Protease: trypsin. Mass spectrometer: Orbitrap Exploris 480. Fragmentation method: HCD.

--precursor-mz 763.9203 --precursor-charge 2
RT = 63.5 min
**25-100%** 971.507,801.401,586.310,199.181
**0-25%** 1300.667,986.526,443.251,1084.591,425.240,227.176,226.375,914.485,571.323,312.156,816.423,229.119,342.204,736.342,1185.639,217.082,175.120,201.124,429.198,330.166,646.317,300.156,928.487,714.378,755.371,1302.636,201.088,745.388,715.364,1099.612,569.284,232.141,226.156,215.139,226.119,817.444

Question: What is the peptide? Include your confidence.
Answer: LLDTIGISQPQWR
Reliability: 99%
Competing matches: none close

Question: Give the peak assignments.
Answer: 175.120 y1+, 199.181 a2+, 201.124 internal IS, 215.139 internal TI, 217.082 internal DT, 226.119 internal QP, 227.176 b2+, 229.119 internal LD, 312.156 internal LDT-H2O, 330.166 internal LDT, 342.204 b3+, 425.240 b4-H2O+, 443.251 b4+, 569.284 y4-NH3+, 586.310 y4+, 801.401 y6+, 914.485 y7+, 971.507 y8+, 1084.591 y9+, 1185.639 y10+, 1300.667 y11+

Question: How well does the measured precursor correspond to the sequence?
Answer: Calculated m/z 763.9199 implies an error of +0.5 ppm.

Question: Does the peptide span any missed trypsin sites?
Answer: None present.

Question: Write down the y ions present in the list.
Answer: y1, y4, y6, y7, y8, y9, y10 and y11.